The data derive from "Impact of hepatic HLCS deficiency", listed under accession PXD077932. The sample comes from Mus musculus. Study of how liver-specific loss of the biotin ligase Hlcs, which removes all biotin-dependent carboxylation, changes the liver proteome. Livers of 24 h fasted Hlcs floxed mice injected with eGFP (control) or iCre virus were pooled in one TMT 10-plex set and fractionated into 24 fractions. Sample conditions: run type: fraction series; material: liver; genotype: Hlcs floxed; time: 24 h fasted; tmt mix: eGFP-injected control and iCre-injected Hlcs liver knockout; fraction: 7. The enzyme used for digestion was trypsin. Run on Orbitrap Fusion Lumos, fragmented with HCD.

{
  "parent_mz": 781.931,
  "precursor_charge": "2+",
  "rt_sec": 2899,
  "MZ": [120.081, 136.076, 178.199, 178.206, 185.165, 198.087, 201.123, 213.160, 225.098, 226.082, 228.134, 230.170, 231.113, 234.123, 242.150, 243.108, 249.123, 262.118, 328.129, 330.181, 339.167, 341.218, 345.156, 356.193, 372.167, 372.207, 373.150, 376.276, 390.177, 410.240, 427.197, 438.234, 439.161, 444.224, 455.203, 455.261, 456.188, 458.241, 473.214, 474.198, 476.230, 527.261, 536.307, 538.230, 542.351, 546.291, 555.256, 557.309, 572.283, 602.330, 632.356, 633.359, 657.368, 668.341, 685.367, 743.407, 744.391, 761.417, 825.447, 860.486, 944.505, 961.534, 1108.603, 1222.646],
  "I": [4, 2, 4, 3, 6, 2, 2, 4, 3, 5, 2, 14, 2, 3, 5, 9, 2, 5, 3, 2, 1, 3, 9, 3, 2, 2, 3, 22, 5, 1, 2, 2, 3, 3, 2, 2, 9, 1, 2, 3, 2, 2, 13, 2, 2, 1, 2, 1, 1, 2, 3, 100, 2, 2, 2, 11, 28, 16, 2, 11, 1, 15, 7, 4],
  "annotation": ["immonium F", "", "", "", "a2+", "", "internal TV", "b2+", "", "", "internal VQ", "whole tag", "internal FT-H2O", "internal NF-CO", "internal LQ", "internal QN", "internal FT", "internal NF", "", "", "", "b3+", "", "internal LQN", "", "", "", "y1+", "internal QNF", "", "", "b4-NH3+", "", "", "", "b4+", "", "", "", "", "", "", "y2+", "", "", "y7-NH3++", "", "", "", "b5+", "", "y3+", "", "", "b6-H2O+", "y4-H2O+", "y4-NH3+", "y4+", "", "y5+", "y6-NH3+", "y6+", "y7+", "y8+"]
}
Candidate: VLQNFTVQPC[Carbamidomethyl]K[TMT6plex] (0.99)
PTMs: carbamidomethylation on C10 and a TMT 6/10/11-plex tag on K11; Molecular formula: C67[13C]4H116N17[15N]O19S; Cleavages seen: 9 of 10; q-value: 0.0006; Neutral mass: 1561.847 Da; Order taken from the database: V1-L2